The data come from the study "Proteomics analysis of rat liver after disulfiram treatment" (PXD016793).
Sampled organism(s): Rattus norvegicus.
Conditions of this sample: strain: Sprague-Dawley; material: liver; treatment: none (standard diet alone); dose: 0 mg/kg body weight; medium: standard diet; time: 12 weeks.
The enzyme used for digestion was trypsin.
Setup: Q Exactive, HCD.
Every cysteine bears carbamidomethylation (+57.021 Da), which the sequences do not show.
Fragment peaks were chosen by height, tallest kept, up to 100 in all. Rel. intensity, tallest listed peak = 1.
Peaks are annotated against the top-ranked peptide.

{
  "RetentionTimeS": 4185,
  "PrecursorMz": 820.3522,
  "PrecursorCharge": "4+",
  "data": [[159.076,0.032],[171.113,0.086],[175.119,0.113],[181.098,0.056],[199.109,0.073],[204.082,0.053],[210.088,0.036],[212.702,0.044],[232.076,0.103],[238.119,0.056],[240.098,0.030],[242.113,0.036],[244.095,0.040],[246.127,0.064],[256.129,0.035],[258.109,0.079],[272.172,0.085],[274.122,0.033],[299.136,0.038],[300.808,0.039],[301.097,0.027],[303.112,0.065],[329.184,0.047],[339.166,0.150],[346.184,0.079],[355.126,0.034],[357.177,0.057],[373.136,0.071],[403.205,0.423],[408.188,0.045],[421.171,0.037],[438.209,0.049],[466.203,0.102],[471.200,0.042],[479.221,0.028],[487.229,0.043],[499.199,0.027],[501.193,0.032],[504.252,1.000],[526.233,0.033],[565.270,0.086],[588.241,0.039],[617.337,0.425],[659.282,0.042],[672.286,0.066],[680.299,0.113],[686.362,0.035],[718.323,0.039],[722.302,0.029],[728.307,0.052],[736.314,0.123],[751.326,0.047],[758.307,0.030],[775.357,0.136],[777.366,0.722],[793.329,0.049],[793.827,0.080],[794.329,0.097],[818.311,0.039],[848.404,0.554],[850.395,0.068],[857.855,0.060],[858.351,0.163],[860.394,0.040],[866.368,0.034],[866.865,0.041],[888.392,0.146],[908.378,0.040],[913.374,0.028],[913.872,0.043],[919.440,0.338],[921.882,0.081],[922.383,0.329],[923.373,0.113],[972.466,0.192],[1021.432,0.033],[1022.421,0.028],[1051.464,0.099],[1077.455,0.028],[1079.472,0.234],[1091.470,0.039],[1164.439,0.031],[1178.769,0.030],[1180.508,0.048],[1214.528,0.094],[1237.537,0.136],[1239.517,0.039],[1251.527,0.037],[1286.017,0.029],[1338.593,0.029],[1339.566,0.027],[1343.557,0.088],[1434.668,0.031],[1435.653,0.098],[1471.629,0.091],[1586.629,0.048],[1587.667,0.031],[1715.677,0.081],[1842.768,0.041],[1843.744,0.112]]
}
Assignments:
ion	m/z
y1	175.119
y3	346.184
y4	403.205
y5	504.252
y6	617.337
y7	777.366
y8	848.404
y9	919.440
y10	1079.472
y11	1180.508
y12	1237.537
y13	1338.593
y14	1435.653
y14++	718.323
b3	258.109
b5	466.203
b6	565.270
b7	680.299
b8	751.326
b9	888.392
b10	1051.464
b10++	526.233
b11	1214.528
b12	1343.557
b12++	672.286
b13	1471.629
b13++	736.314
b14	1586.629
b14++	793.827
b15	1715.677
b15++	858.351
b16	1843.744
b16++	922.383
b18++	1021.432
b23++	1251.527
y5-NH3	487.229
b3-H2O	240.098
b16-H2O++	913.374
b16-NH3++	913.872
b20-H2O++	1091.470
a5	438.209
a9	860.394
TG internal	159.076
PT-CO internal	171.113
PT-H2O internal	181.098
PT internal	199.109
CA-CO internal	204.082
CA internal	232.076
PTG-H2O internal	238.119
QN(deam) internal	244.095
CI-CO internal	246.127
PTG internal	256.129
CI internal	274.122
CAA internal	303.112
ITGG internal	329.184
EQN(deam)-H2O internal	355.126
PTGT internal	357.177
EQN(deam) internal	373.136
YEQ internal	421.171
QN(deam)EQ internal	501.193
PTGTCA internal	588.241
b14++ iso1	794.329
Candidate peptides:
  AADAHVDAHYYEQN(deam)EQPTGTCAACITGGNR 95%
Modifications: deamidation on N14
Chemical formula: C134H200N42O51S2
Theoretical neutral mass: 3277.3789 Da
Mass error: +0.2 ppm
Explained intensity: 80%
Backbone bonds with an ion: 25 of 29
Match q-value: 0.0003
From protein: Adenosine kinase (Adk, Q64640)
Residues: 119-148
Species: Rattus norvegicus
Order not fixed by the main ion series: A1-D3, A4-H5, G28-N29